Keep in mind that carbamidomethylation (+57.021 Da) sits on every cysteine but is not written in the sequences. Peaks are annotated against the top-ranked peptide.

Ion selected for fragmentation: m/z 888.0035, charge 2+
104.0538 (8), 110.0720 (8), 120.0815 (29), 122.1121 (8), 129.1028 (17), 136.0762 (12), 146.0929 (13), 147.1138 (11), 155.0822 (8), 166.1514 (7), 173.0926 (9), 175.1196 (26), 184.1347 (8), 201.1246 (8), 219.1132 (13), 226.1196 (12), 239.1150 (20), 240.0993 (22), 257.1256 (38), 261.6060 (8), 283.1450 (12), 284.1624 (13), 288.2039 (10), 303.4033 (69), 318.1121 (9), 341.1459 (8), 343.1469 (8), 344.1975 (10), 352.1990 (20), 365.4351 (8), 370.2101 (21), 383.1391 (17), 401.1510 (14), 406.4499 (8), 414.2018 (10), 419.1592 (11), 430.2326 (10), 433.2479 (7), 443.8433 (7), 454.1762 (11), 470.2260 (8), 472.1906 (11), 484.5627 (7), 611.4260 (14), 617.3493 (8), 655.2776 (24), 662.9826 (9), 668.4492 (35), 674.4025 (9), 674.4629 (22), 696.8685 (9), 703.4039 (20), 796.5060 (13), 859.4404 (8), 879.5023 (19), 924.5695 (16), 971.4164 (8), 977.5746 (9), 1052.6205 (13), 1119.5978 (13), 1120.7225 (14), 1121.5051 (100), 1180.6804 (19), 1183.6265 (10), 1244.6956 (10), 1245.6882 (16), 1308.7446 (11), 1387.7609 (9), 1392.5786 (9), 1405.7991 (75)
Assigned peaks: 175.12 is y1 | 288.20 is y2 | 611.43 is y5 | 668.45 is y6 | 796.51 is y7 | 924.57 is y8 | 1052.62 is y9 | 1180.68 is y10 | 1308.74 is y11 | 1405.80 is y12 | 703.40 is y12 2+ | 257.13 is b2 | 370.21 is b3 | 239.12 is b2-H2O | 240.10 is b2-NH3 | 352.20 is b3-H2O
Sequence: QQLPQQQQQGPIIIR
Reliability: high, 99%
Runners-up: none
Modified residues: none
Calculated monoisotopic mass: 1773.9850 Da
Termini: one end was not made by the enzyme

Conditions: The sample under study is from Drosophila melanogaster. The peptides result from digestion with trypsin. Dissociation method: HCD.